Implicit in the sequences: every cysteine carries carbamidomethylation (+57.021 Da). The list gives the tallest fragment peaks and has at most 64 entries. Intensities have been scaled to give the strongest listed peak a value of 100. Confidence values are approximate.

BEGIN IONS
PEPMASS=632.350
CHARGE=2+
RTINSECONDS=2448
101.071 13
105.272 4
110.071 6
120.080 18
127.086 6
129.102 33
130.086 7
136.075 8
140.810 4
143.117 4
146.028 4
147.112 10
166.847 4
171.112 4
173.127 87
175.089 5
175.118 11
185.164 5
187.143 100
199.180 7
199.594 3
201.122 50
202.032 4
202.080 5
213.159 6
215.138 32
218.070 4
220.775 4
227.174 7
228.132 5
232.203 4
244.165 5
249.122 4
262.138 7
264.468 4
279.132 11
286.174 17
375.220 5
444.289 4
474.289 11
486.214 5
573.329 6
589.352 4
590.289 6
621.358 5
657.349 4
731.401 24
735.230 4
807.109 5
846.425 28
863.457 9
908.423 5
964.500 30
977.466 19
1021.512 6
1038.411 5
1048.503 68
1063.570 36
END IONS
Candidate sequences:
1. TVVTNQFVLDK (99%)
Modified residues: none | Elemental formula: C57H94N14O18 | Calculated mass: 1262.6871 Da | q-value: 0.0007 | From protein: Nesprin-1-like (LOC116308019, A0A6P8J3K3) | Order taken from the database: T1-V2, N5-Q6
Ion assignments:
mz,ion
101.071,imm. Q
120.080,imm. F
129.102,y1-H2O
130.086,y1-NH3
147.112,y1
173.127,a2
185.164,VL-CO internal
201.122,b2
213.159,VL internal
262.138,y2
375.220,y3
474.289,y4
621.358,y5
731.401,y6-H2O
846.425,y7-NH3
863.457,y7
964.500,y8
1063.570,y9

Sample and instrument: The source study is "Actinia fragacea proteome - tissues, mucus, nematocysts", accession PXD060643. Sample from Actinia fragacea. Experimental condition: extract: SDT buffer protein extract, trypsin digest. Digestion protease: trypsin. Mass spectrometer: Q Exactive HF.